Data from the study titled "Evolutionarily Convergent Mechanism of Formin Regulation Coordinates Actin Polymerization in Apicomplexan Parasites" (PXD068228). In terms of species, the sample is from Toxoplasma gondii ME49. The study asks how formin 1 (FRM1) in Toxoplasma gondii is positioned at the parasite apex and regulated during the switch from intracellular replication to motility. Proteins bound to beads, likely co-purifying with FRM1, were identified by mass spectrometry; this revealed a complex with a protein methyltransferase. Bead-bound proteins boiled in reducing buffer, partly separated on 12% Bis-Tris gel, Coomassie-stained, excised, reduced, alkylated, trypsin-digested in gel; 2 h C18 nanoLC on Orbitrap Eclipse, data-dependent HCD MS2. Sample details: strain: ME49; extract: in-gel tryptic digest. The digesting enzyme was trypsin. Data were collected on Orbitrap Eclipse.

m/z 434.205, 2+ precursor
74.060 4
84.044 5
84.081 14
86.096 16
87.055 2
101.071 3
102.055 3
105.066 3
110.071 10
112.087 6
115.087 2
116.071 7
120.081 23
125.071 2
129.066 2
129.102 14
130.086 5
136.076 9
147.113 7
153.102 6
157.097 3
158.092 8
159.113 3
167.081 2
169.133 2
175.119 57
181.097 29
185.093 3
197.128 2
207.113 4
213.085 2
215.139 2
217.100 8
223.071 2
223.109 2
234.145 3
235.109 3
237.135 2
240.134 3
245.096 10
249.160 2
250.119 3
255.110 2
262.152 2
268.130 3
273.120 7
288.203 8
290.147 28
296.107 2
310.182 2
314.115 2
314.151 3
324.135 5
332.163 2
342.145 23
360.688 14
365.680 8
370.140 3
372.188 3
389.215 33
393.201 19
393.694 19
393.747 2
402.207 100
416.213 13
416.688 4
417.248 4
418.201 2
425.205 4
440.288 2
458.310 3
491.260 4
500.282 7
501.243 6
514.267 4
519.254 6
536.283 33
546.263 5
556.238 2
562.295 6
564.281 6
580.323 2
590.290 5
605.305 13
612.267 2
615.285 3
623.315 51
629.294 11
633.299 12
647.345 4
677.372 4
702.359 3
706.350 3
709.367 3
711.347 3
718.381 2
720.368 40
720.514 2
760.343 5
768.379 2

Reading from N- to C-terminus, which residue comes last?
R = arginine.

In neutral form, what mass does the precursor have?
The calculation (m/z − 1.00728) × 2 returns 866.395 Da.

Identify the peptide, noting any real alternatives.
1) M[Oxidation]PSFVDR [very strong]

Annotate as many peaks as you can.
112.087 (R-NH3 immonium), 120.081 (F immonium), 158.092 (y1-NH3), 175.119 (y1), 181.097 (b2-CH4SO), 217.100 (a2), 245.096 (b2), 268.130 (b3-CH4SO), 273.120 (y2-NH3), 290.147 (y2), 314.115 (b3-H2O), 314.151 (int. PSF-H2O), 332.163 (int. PSF), 360.688 (y6^2), 372.188 (y3-NH3), 389.215 (y3), 402.207 (parent-CH4SO^2), 425.205 (parent-H2O^2), 514.267 (b5-CH4SO), 519.254 (y4-NH3), 536.283 (y4), 605.305 (y5-H2O), 623.315 (y5), 629.294 (b6-CH4SO), 702.359 (y6-H2O), 720.368 (y6)

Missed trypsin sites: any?
No, none.